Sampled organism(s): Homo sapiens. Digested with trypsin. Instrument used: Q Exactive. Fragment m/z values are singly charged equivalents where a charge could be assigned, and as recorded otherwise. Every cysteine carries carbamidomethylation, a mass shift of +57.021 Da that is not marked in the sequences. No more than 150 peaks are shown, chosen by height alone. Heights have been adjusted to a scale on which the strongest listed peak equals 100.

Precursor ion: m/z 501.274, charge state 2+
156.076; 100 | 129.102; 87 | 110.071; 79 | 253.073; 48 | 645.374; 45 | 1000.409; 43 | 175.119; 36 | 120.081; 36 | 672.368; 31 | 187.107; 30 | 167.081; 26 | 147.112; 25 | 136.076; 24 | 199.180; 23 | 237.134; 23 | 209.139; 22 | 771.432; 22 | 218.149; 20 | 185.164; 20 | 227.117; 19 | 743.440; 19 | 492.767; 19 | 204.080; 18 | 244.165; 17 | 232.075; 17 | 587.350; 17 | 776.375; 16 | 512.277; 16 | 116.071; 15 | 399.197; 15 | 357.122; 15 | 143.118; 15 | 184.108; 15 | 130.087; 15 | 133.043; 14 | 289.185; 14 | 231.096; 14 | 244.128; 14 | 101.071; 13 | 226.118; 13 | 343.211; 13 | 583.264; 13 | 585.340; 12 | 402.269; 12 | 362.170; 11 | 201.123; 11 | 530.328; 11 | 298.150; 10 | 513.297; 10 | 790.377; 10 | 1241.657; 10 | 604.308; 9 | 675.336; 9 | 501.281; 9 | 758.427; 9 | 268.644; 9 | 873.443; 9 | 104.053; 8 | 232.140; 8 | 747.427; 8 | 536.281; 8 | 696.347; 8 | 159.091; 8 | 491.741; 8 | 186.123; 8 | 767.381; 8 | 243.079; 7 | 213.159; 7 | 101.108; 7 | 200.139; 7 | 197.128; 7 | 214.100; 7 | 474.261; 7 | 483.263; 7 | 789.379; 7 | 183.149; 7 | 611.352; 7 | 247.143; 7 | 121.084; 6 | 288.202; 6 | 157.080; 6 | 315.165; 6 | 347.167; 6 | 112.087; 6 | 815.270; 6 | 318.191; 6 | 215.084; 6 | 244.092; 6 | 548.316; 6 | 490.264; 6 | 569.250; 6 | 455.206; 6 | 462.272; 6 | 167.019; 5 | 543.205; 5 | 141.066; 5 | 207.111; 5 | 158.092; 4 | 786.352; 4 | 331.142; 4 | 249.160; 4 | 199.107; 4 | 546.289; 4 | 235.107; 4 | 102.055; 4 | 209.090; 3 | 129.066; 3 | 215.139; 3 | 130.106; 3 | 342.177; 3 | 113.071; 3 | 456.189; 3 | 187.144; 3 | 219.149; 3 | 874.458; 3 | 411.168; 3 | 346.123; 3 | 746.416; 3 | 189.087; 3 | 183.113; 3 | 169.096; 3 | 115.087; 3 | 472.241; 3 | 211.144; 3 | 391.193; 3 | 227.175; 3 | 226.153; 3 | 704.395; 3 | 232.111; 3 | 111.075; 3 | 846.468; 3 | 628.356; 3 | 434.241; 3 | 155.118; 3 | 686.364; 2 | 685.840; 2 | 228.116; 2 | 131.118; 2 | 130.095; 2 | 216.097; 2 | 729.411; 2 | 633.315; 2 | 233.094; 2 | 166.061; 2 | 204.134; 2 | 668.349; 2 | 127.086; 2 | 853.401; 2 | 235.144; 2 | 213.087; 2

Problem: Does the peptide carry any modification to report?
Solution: No, none.

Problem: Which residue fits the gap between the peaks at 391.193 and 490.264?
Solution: Here the gap is 99.071, a match for valine (V) with its residue mass of 99.068.

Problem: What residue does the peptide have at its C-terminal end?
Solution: That is histidine (H).

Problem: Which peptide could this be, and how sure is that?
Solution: KDFVLTAAH
Assignment confidence: 0.99

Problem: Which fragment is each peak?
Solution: 101.108 is a1 | 110.071 is immonium H | 111.075 is immonium H M+1 | 120.081 is immonium F | 121.084 is immonium F M+1 | 156.076 is y1 | 157.080 is y1 M+1 | 226.118 is b2-H2O | 244.128 is b2 | 298.150 is y3 | 362.170 is internal DFV | 391.193 is b3 | 399.197 is y4 | 462.272 is a4 | 490.264 is b4 | 512.277 is y5 | 585.340 is b5-H2O | 611.352 is y6 | 704.395 is b6 | 846.468 is b8 | 873.443 is y8

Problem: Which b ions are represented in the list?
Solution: b2, b3, b4, b6 and b8.

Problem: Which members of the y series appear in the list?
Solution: y1, y3, y4, y5, y6 and y8.

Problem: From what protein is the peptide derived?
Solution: Granzyme H (GZMH, P20718), residues 56 to 64.